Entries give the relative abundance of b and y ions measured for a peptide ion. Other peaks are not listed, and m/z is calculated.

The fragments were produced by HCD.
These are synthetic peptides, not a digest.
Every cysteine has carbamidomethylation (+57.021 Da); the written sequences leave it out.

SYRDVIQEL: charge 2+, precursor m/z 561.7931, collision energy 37
132.102		50 [y1+]
251.103		5 [b2+]
261.145		3 [y2+]
261.619		4 [b4++]
311.153		4 [b5++]
389.203		2 [y3+]
407.204		10 [b3+]
522.231		68 [b4+]
621.299		100 [b5+]
734.383		79 [b6+]
862.442		43 [b7+]
872.484		3 [y7+]
991.484		13 [b8+]

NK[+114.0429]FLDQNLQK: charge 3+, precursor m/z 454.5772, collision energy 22
147.113		81 [y1+]
252.632		19 [b3++]
275.171		12 [y2+]
315.682		15 [y5++]
357.188		71 [b2+]
366.687		21 [b5++]
373.196		18 [y6++]
388.255		29 [y3+]
502.298		68 [y4+]
504.257		68 [b3+]
544.280		10 [b8++]
617.341		28 [b4+]
624.341		41 [y9++]
630.357		45 [y5+]
732.367		29 [b5+]
745.384		100 [y6+]
858.468		17 [y7+]
860.426		13 [b6+]
974.469		17 [b7+]

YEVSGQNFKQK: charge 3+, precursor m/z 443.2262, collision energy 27
147.113		10 [y1+]
275.171		7 [y2+]
293.113		52 [b2+]
392.182		3 [b3+]
396.722		2 [y6++]
403.266		8 [y3+]
425.233		26 [y7++]
468.749		96 [y8++]
518.283		100 [y9++]
550.335		8 [y4+]
582.804		26 [y10++]
664.378		13 [y5+]
792.436		2 [y6+]
849.458		15 [y7+]
936.490		19 [y8+]